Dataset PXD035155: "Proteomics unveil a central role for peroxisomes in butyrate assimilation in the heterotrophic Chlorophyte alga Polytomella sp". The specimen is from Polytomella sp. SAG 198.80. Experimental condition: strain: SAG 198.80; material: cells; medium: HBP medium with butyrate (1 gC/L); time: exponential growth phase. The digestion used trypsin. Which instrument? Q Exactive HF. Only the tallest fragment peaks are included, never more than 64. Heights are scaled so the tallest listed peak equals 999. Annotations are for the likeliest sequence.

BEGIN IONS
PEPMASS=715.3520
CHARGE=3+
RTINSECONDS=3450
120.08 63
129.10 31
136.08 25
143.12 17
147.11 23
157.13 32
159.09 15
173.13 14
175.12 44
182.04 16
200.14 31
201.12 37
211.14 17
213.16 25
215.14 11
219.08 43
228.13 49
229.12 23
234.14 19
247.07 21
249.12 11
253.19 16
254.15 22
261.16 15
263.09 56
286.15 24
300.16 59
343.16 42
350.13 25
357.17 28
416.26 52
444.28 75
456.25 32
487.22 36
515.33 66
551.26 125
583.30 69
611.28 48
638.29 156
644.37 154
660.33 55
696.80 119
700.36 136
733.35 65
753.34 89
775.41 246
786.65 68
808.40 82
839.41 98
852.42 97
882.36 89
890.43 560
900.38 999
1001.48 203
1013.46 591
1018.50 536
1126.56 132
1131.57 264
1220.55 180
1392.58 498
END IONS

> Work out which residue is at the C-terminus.
It is arginine (R).

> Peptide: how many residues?
The peptide has 18 residues.

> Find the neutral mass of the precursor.
2143.034 Da = 3 × (m/z − 1.00728).

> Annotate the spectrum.
120.08 (immonium F), 173.13 (int LS-CO), 175.12 (y1), 201.12 (int LS), 213.16 (int VL), 219.08 (int DM-CO), 229.12 (int DI), 247.07 (int DM), 286.15 (y2-NH3), 350.13 (int SFD), 357.17 (int NEL), 416.26 (y3), 515.33 (y4), 551.26 (b5), 638.29 (b6), 644.37 (y5), 775.41 (y6), 882.36 (b8-H2O), 890.43 (y7), 900.38 (b8), 1001.48 (y8-NH3), 1013.46 (b9), 1018.50 (y8), 1126.56 (b10), 1131.57 (y9)

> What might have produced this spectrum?
HGNELSFDILQDMEVLQR
ID confidence: near certain

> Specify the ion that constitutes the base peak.
The signal at m/z 900.38 is annotated b8: the first 8 residues (HGNELSFD), charge 1+.

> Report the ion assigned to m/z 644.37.
m/z 644.37: y5, the last 5 residues (EVLQR), charge 1+.

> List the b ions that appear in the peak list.
b5, b6, b8, b9 and b10.

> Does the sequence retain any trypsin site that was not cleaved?
No, none.